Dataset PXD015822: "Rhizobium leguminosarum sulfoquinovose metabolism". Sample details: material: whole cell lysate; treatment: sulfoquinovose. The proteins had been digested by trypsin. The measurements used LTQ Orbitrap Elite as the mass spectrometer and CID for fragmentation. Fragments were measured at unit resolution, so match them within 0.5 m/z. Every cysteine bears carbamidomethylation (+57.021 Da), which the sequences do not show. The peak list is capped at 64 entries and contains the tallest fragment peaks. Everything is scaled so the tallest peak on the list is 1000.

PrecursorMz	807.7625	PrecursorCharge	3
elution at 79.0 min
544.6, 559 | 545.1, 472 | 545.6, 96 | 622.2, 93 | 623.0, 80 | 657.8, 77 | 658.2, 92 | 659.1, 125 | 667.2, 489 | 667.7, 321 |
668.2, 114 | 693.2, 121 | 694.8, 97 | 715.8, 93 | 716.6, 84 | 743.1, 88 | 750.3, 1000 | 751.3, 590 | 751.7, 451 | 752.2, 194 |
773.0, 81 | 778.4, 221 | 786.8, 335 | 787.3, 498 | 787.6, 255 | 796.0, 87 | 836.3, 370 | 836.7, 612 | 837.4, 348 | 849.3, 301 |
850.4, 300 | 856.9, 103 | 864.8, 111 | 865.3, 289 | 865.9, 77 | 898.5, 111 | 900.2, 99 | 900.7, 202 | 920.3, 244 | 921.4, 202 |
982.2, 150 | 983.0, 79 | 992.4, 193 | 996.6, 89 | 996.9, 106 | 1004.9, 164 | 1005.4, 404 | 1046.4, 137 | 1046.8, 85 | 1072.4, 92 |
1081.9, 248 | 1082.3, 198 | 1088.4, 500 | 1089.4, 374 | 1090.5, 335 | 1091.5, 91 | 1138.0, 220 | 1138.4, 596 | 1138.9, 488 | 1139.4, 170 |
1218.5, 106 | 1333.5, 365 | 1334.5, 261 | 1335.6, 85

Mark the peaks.
622.2 is y5 | 693.2 is y6 +A | 750.3 is y7 +G | 849.3 is y8 +V | 920.3 is y9 +A | 1088.4 is y11 +PA | 544.6 is y11 2+ | 898.5 is y17 2+ | 1005.4 is y19 2+ +NV | 1333.5 is b12 | 667.2 is b12 2+ | 715.8 is b13 2+ +P | 751.7 is b14 2+ +A | 787.3 is b15 2+ +A | 836.7 is b16 2+ +V | 865.3 is b17 2+ +G | 982.2 is b19 2+ +AY | 1046.4 is b20 2+ +Q | 1081.9 is b21 2+ +A | 1138.4 is b22 2+ +L | 1072.4 is b10-H2O or b21-H2O 2+ | 1089.4 is y11 13C | 1334.5 is b12 13C

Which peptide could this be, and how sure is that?
DPSINVIHTINEPAAVGAYQALK, confident, 99%

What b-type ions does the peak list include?
b12, b13, b14, b15, b16, b17, b19, b20, b21 and b22.

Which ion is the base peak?
m/z 750.3 is y7: the last 7 residues (GAYQALK), charge 1+.

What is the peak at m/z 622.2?
Ion y5 is the peak at m/z 622.2: the last 5 residues (YQALK), charge 1+.